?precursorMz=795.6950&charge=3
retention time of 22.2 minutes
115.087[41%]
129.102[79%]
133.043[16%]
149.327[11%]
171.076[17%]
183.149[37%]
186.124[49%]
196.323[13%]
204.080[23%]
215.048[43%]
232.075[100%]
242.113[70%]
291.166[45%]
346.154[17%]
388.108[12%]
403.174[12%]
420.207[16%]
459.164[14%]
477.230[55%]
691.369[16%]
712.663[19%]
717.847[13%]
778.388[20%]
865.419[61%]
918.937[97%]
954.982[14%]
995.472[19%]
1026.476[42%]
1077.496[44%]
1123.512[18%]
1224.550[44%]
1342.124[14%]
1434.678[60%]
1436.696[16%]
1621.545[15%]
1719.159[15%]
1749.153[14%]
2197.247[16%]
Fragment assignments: y3 = 291.17, y4 = 420.21, y5 = 477.23, y7 = 691.37, y8 = 778.39, y9 = 865.42, y11 = 1123.51, y12 = 1224.55, y14 = 1434.68, y14^2 = 717.85, y18^2 = 918.94, y20^2 = 1026.48, b2 = 232.08, y1-H2O = 129.10, a2 = 204.08, internal-GK = 186.12, internal-C(+57.02)GK = 346.15, internal-GC(+57.02)GK = 403.17, C(cam) immonium = 133.04
Suggested sequence: AC(+57.02)TSQGC(+57.02)GKPITEESSTLGEGSK selected as M+1
Confidence in the match: high, 90%
Lower-ranked matches: none found
PTMs: carbamidomethylation on C2 and carbamidomethylation on C7; Formula: C94H158N28O40S2; Monoisotopic mass: 2383.0632 Da; Cleavages seen: 12 of 22; Source protein: Neural cell adhesion molecule L1-like protein (CHL1, O00533); Residues: 995-1017; Organism: Homo sapiens; Measured neutral mass: 2384.063 Da (M+1 peak); Order taken from the database: A1-C2, S4-Q5, G6-K9, P10-I11, T17-L18, G21-K23

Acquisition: This sample is of Homo sapiens origin. Conditions of this sample: material: cerebrospinal fluid; method: label-free nanoLC-MS/MS, Q Exactive DDA Top12. The data were collected using HCD fragmentation.